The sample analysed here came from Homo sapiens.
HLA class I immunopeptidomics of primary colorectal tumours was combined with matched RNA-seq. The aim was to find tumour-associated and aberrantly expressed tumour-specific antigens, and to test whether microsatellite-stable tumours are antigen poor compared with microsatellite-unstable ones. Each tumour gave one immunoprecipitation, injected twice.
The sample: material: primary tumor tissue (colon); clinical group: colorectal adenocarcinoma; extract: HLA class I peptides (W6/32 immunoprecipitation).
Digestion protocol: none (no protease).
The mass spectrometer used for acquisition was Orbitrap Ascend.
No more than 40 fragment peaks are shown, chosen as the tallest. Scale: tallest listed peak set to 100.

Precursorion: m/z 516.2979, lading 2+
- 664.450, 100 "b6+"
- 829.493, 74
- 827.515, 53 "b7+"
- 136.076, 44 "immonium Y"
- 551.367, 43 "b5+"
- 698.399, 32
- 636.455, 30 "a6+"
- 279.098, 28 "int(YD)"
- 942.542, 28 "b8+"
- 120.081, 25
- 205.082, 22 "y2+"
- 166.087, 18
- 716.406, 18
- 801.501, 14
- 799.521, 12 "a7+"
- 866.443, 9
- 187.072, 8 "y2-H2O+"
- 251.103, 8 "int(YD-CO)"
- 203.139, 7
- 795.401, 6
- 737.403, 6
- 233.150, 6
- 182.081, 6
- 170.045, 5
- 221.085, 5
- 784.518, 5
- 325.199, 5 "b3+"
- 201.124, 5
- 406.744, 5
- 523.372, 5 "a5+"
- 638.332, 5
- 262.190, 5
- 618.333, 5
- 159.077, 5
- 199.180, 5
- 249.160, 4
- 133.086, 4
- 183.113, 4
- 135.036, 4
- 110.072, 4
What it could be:
1) APRLLIYDA [confident, 99%]
PTMs: none
Elemental formula: C48H78N12O13
Share of listed intensity explained: 57%
Bond coverage: 5 of 8
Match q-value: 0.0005
Measured neutral mass: 1030.581 Da